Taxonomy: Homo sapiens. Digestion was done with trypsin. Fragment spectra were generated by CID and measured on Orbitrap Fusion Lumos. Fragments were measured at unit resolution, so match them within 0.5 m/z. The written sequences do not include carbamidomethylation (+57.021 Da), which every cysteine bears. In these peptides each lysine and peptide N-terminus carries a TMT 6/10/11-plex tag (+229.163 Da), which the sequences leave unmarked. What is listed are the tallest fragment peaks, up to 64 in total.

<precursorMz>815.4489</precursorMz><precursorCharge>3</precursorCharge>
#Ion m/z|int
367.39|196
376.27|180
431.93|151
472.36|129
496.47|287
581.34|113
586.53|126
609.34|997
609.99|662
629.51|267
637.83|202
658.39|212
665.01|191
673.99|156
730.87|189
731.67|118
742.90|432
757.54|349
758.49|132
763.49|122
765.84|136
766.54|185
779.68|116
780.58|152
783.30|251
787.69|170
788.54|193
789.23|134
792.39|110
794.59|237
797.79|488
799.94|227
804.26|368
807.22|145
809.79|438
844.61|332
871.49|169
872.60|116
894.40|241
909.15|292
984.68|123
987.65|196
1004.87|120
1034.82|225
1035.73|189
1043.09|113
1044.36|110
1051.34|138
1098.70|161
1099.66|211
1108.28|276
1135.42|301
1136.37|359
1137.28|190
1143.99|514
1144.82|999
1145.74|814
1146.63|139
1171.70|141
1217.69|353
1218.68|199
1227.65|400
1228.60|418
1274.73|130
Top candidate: NQWVNLNEPEEEKK
Certainty: 99%
Theoretical neutral mass: 2443.3316 Da
Cleavages seen: 12 of 13
From protein: Protein transport protein Sec16A (SEC16A, O15027)
Location: 2138-2151
Species: Homo sapiens
Observed mass: 2443.325 Da
Residues whose order the peaks leave open: P9-E10
Interpreted peaks:
m/z 609.34: y6²⁺
m/z 809.79: precursor-H2O³⁺
m/z 1227.65: b8
m/z 1217.69: y6
m/z 757.54: b4
m/z 844.61: y10²⁺
m/z 496.47: y4²⁺
m/z 894.40: y11²⁺
m/z 658.39: b3
m/z 1218.68: y6 M+1
m/z 367.39: y2²⁺
m/z 730.87: y8²⁺
m/z 376.27: y1
m/z 787.69: y9²⁺
m/z 871.49: b5
m/z 1098.70: b7
m/z 673.99: y7²⁺
m/z 431.93: y3²⁺
m/z 1051.34: y13²⁺
m/z 758.49: b4 M+1
m/z 472.36: b2
m/z 984.68: b6
m/z 872.60: b5 M+1